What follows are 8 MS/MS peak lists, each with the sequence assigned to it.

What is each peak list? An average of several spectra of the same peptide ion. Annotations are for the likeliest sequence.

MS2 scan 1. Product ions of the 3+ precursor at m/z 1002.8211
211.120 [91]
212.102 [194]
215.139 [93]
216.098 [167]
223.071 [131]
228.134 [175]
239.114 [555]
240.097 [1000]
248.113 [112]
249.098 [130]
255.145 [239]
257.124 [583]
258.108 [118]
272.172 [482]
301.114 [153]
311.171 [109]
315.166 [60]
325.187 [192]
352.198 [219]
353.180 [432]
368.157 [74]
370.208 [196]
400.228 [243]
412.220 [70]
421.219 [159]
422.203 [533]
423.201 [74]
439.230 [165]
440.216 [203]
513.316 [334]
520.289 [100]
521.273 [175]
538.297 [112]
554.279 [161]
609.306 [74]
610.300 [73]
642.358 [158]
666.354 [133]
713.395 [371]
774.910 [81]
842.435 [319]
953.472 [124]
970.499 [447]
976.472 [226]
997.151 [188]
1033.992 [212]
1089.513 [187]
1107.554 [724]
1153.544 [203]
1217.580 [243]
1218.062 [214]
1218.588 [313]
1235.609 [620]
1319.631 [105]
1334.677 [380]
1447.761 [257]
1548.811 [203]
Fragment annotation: y2 +PR at 272.172; y3 +Q at 400.228; y4 +I at 513.316; y5 +E at 642.358; y6 +A at 713.395; y7 +E at 842.435; y8 +Q at 970.499; y9 +H at 1107.554; y9^2 at 554.279; y10 +Q at 1235.609; y11 +V at 1334.677; y12 +L at 1447.761; y13 +T at 1548.811; y13^2 at 774.910; y16^2 +GC[Carbamidomethyl]W at 976.472; y17^2 +N[Deamidated] at 1033.992; b2 +QQ at 257.124; b3 +L at 370.208; y2-17 at 255.145; y8-17 at 953.472; y10-17 at 1218.588; y10-18^2 at 609.306; y19-17^2 at 1153.544; b2-18 at 239.114; b2-17 at 240.097; b3-18 at 352.198; b3-17 at 353.180; b4-18 at 439.230; b4-17 at 440.216; b5-18 at 538.297; b6-18 at 666.354; precursor-17^3 at 997.151; int TL at 215.139; int VQ at 228.134; int QE at 258.108; int QN[Deamidated]G at 301.114; int SVQ at 315.166
Peptide: QQLSVQQQN[Deamidated]GC[Carbamidomethyl]WTLVQHQEAEIQPR
P(correct): 99%
Elemental formula: C127H200N40O43S | Order not fixed by the main ion series: S4-Q8, G10-W12, P24-R25

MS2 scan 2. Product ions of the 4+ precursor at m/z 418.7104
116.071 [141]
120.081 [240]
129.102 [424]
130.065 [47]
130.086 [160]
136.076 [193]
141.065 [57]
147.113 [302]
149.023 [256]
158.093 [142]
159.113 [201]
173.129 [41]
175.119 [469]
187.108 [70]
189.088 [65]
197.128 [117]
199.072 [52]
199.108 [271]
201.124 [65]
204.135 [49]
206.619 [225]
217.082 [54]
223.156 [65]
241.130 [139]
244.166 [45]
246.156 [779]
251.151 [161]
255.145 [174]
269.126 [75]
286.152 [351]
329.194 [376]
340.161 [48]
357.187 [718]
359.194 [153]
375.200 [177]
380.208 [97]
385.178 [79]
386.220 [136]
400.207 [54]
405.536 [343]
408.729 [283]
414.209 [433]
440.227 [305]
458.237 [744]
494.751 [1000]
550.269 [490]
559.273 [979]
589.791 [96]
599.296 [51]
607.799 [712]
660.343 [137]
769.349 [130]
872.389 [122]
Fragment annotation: y1 +R at 175.119; y2 +A at 246.156; y3 +E at 375.200; y5 +WV at 660.343; y6^2 +R at 408.729; y8^2 +GD at 494.751; y9^2 +E at 559.273; y10^2 +P at 607.799; y10^3 at 405.536; b2 +RE at 286.152; b3 +A at 357.187; b4 +T at 458.237; y1-17 at 158.093; y9-18^2 at 550.269; b2-17 at 269.126; b3-17 at 340.161; b4-18 at 440.227; a3 at 329.194; precursor-18^4 at 414.209; int TP at 199.108; int TPEG at 385.178
Peptide: REATPEGDRWVEAR
P(correct): 99%
Elemental formula: C70H110N24O24 | Protein match: Molybdopterin synthase catalytic subunit (moaE, P30749) | Location: 127-140 | Order not fixed by the main ion series: R1-E2, G7-D8, W10-V11

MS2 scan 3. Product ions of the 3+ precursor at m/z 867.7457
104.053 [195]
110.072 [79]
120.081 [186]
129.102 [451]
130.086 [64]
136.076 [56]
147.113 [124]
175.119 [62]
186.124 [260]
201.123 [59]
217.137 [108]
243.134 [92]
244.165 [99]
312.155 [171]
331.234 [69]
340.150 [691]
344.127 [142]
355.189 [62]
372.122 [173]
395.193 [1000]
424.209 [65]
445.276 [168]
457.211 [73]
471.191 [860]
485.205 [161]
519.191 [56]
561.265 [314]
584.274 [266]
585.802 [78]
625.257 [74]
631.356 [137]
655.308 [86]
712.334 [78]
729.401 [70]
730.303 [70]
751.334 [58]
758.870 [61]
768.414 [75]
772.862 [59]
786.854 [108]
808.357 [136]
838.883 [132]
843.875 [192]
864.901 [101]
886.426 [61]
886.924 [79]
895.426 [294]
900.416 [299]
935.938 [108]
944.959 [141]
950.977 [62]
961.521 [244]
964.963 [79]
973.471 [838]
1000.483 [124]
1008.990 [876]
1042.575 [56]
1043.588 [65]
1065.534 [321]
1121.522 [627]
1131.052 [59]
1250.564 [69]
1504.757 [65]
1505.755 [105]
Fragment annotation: y1 +K at 147.113; y3 +LA at 331.234; y4 +N at 445.276; y5 +W at 631.356; y6 +H at 768.414; b3 +Q[Gln->pyro-Glu]DL at 340.150; b4 +M at 471.191; b5 +L at 584.274; b6 +A at 655.308; b7 +G at 712.334; y1-18 at 129.102; y1-17 at 130.086; y2-17 at 201.123; y16-18^2 at 964.963; y17-18^2 at 1000.483; a3 at 312.155; immonium M at 104.053; immonium H at 110.072; immonium Y at 136.076
Peptide: Q[Gln->pyro-Glu]DLMLAGVIC[Carbamidomethyl]GN[Deamidated]RYEEHWNLAK
P(correct): 90%
Elemental formula: C114H173N31O35S2 | Protein match: Phenylalanine--tRNA ligase beta subunit (pheT, P07395) | Location: 588-609 | Order not fixed by the main ion series: Q1-L3, V8-E16, L20-A21

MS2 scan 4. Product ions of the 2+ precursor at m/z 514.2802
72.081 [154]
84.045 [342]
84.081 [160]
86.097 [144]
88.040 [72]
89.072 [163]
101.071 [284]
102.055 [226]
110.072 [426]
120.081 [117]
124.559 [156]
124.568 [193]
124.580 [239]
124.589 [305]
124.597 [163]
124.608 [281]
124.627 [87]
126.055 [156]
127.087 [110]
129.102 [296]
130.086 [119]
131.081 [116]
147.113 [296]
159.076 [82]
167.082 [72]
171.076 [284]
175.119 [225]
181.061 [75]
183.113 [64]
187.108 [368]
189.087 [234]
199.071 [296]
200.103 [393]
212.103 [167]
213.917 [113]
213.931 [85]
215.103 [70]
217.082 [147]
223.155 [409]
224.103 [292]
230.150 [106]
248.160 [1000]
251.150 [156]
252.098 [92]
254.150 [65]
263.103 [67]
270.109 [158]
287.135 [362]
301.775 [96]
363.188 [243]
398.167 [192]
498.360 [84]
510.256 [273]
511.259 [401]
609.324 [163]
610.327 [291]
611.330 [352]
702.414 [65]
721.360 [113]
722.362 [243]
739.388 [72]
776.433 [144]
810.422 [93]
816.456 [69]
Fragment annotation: y1 +R at 175.119; y6 at 702.414; y7 +N at 816.456; b2 +PN at 212.103; immonium V at 72.081; immonium E-18 at 84.045; immonium L/I at 86.097; immonium E at 102.055
Peptide: PNNSELVVR
P(correct): 90%
Elemental formula: C43H74N14O15 | Protein match: Probable multidrug ABC transporter permease YbhR (ybhR, P0AFP9) | Location: 154-162 | Order not fixed by the main ion series: P1-N2, S4-V8

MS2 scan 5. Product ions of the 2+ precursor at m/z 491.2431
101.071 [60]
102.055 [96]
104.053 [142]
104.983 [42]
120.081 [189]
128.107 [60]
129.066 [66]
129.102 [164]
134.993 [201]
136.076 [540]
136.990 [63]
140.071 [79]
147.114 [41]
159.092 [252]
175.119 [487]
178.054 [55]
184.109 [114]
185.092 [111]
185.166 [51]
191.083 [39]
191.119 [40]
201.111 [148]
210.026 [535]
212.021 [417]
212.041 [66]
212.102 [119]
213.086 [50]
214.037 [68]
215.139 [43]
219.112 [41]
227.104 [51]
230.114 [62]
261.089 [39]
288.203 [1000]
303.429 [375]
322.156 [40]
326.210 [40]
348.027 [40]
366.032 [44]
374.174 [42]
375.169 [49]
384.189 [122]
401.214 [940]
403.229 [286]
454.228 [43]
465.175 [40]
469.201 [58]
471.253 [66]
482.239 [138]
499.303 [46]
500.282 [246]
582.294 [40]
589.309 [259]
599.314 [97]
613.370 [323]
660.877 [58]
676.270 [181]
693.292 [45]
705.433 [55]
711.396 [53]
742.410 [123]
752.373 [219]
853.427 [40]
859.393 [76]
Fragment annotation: y1 +R at 175.119; y2 +I at 288.203; y3 +D at 403.229; y4 +W at 589.309; y5 +Y at 752.373; y6 +T at 853.427; b2 +QT at 230.114; b2-18 at 212.102; b2-17 at 213.086; b3-18 at 375.169; b5-18 at 676.270; a1 at 101.071; precursor-18^2 at 482.239; int YWD at 465.175; immonium Y at 136.076; immonium W at 159.092
Peptide: QTYWDIR
P(correct): 99%
Elemental formula: C45H64N12O13 | Order not fixed by the main ion series: none

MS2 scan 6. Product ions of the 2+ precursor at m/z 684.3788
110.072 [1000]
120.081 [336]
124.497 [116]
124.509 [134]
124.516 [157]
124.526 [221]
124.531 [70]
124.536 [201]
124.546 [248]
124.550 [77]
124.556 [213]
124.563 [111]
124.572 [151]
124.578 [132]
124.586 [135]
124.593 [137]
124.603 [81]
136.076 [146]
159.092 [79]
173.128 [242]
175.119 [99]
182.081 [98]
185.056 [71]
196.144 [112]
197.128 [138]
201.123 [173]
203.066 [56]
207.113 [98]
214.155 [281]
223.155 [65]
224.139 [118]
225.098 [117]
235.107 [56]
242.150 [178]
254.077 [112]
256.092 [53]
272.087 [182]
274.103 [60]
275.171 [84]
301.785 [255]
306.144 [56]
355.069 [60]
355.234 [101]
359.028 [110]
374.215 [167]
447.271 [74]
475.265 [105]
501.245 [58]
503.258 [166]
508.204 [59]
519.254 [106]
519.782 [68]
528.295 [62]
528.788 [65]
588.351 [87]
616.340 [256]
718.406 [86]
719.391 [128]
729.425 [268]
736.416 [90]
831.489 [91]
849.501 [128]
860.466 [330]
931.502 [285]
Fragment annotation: y1 +Y at 182.081; y4 +HSL at 519.254; b2 +QL at 242.150; b3 +L at 355.234; b6 +HLM at 736.416; b7 +I at 849.501; y4-18 at 501.245; b2-18 at 224.139; b4-17 at 475.265; b5-17 at 588.351; b6-18 at 718.406; b6-17 at 719.391; b7-18 at 831.489; b9-18^2 at 528.295; b9-17^2 at 528.788; a2 at 214.155; immonium H at 110.072; immonium Y at 136.076
Peptide: QLLHLMIHSLY
P(correct): 99%
Elemental formula: C64H102N16O15S | Protein match: Chaperone protein HtpG (htpG, P0A6Z3) | Location: 15-25 | Order not fixed by the main ion series: Q1-L2, H4-M6, H8-L10

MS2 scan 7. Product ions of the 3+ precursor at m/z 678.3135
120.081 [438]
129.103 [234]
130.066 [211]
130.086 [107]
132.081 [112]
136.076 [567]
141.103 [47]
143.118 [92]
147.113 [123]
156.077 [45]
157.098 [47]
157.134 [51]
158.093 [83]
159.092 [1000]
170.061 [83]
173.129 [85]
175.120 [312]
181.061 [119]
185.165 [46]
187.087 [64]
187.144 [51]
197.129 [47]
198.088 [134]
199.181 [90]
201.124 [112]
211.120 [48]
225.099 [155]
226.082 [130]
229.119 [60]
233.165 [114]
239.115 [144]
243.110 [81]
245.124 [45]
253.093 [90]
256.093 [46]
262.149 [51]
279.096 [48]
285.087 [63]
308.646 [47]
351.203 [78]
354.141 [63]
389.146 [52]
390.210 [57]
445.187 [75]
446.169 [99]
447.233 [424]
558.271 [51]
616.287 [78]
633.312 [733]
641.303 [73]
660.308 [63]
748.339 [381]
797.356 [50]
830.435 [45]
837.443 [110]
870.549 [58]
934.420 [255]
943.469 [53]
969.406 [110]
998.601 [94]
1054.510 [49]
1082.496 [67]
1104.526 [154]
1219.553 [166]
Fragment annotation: y1 +R at 175.120; y2 +S at 262.149; y3 +Q at 390.210; y4 +G at 447.233; y5 +W at 633.312; y6 +D at 748.339; y7 +W at 934.420; y9 +GI at 1104.526; y10 +N[Deamidated] at 1219.553; b2 +QN at 243.110; y1-17 at 158.093; y2-17 at 245.124; y5-17 at 616.287; y5-17^2 at 308.646; b2-18 at 225.099; b2-17 at 226.082; b3-17 at 389.146; b4-18 at 445.187; b4-17 at 446.169; b5-18 at 558.271; b7-17 at 797.356; b9-17 at 969.406; b10-17 at 1082.496; int TH-28 at 211.120; int TH at 239.115; int HN[Deamidated] at 253.093; int THN[Deamidated] at 354.141; immonium Y at 136.076; immonium W at 159.092
Peptide: QNYGITHN[Deamidated]GIWDWGQSR
P(correct): 99%
Elemental formula: C90H125N27O28 | Order not fixed by the main ion series: Q1-N2, Y3-H7, G9-I10

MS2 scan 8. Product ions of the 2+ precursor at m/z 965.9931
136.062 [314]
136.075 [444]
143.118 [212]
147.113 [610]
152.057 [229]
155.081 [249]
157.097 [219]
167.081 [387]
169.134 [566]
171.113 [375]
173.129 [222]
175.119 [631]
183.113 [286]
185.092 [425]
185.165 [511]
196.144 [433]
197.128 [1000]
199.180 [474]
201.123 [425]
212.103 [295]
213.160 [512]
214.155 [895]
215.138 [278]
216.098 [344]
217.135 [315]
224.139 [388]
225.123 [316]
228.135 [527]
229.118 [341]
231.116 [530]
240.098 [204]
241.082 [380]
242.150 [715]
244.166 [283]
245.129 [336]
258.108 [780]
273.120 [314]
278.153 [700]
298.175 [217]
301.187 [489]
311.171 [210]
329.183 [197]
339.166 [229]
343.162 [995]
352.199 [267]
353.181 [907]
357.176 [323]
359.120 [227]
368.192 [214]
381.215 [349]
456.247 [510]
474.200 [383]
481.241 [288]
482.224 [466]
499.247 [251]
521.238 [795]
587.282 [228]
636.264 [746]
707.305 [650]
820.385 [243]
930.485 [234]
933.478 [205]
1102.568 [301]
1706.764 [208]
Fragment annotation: y1 +K at 147.113; y2 +M at 278.153; y5 +GAD at 521.238; y6 +N[Deamidated] at 636.264; y7 +A at 707.305; y8 +I at 820.385; y9 +L at 933.478; b2 +QI at 242.150; b4 +QE at 499.247; b2-18 at 224.139; b2-17 at 225.123; b3-18 at 352.199; b3-17 at 353.181; b4-18 at 481.241; b4-17 at 482.224; a2 at 214.155; int IAN[Deamidated]G at 357.176; int N[Deamidated]GAD at 359.120
Peptide: QIQEIN[Deamidated]TGILIAN[Deamidated]GADMK
P(correct): 99%
Elemental formula: C82H139N21O30S | Protein match: Bifunctional protein GlmU (glmU, P0ACC7) | Location: 164-181 | Order not fixed by the main ion series: Q1-I2, Q3-E4, I5-I9, G14-D16

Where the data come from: The analysed material came from Escherichia coli. Spectra were acquired by HCD fragmentation.